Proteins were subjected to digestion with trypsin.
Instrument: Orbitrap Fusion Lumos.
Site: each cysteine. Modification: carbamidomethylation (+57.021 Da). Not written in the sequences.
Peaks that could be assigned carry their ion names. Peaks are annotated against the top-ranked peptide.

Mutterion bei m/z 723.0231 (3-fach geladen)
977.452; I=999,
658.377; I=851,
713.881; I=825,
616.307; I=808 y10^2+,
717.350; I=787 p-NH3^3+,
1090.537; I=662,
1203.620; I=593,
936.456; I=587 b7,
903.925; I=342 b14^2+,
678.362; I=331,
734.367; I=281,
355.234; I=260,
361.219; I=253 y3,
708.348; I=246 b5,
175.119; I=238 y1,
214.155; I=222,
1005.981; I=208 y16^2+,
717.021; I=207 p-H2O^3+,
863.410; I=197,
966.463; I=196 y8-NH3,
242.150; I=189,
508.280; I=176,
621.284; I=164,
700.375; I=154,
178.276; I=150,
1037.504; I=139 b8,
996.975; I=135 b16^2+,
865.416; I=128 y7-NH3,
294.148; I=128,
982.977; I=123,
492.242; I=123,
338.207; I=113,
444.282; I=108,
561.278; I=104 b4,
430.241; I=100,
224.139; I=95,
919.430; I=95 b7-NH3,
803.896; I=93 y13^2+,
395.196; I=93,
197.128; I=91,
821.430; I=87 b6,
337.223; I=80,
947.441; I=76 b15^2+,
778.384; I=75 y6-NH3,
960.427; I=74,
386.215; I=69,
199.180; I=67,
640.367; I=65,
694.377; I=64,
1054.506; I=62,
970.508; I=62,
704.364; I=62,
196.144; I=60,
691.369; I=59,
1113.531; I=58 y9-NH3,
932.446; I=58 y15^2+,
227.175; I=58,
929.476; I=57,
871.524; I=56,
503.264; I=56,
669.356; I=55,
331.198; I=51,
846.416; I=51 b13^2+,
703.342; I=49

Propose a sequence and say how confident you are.
RFQEFLDTFTSYRDSVR
Confidence in the match: 99%

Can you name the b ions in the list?
b4, b5, b6, b7, b8, b13, b14, b15 and b16.

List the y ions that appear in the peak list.
y1, y3, y10, y13, y15 and y16.